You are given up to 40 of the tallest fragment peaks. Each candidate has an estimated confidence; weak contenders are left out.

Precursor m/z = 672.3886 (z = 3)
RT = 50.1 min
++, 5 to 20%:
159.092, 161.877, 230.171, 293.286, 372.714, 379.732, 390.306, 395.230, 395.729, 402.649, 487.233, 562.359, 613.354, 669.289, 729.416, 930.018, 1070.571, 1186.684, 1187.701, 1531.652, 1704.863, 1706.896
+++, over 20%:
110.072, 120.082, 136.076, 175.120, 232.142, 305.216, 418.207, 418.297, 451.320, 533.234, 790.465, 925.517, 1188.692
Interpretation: [+304.2071]-GSLLDFLK[+304.2071]DGEGR
Estimated confidence: near certain, 99%
Modified residues: a TMTpro tag on the N-terminus and a TMTpro tag on K8
Chemical formula: C77[13C]14H149N19[15N]4O27
Error: +4.7 ppm
Protein match: Tyrosine-protein kinase Fyn (Fyn, P39688)
Ion assignments: y4 (418.21) | imm(F) (120.08) | whole tag (305.22) | b5 (790.47) | y2 (232.14) | y1 (175.12) | y5 (533.23) | b3 (562.36) | y8^2+ (613.35)

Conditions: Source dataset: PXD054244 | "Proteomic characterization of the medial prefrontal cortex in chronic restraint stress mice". Sample species: Mus musculus. The sample: material: medial prefrontal cortex. Protein digestion was performed with trypsin. What were the spectra measured on? Orbitrap Fusion Lumos.